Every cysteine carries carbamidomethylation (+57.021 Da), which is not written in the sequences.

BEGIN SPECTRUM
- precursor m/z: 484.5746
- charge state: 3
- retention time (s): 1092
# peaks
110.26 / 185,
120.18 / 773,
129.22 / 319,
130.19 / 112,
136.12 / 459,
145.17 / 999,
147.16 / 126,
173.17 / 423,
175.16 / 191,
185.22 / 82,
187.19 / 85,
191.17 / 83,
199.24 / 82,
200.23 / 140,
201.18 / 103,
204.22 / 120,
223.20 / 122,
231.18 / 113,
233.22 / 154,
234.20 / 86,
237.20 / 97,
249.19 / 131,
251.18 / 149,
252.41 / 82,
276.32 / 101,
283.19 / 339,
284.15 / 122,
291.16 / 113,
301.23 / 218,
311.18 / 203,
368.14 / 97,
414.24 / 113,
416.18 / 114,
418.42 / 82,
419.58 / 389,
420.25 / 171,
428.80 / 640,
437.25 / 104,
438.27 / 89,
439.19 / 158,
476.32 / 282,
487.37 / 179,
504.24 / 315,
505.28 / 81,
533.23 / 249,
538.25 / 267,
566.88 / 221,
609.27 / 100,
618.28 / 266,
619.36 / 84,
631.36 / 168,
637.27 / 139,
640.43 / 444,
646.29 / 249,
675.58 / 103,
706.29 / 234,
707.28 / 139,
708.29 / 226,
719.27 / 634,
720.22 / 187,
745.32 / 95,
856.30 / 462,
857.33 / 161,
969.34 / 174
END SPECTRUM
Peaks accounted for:
| m/z | ion |
|---|---|
| 120.18 | Imm-F |
| 136.12 | Imm-Y |
| 145.17 | a2 |
| 173.17 | b2 |
| 175.16 | y1 |
| 204.22 | y3^2 |
| 276.32 | y2 |
| 428.80 | y7^2 |
| 504.24 | y4 |
| 505.28 | y4 M+1 |
| 566.88 | y9^2 |
| 618.28 | y5 |
| 619.36 | y5 M+1 |
| 640.43 | y10^2 |
| 719.27 | y6 |
| 720.22 | y6 M+1 |
| 856.30 | y7 |
| 857.33 | y7 M+1 |
| 969.34 | y8 |
Rank 1: TAFYLHTNPMTR (99%)
PTMs: none
Chemical formula: C65H98N18O18S
Mass error: -0.5 ppm
Share of listed intensity explained: 49%
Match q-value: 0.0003
Source protein: Metastasis-associated protein MTA3 (MTA1-like, A0A0B4KG70)
Residues the ladder does not order: T1-A2

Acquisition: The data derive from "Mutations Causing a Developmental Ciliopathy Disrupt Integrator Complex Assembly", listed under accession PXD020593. The study's record names Drosophila melanogaster and Homo sapiens. Cleaved with trypsin. Recorded on Orbitrap Fusion. Fragment tolerance: 0.5 m/z.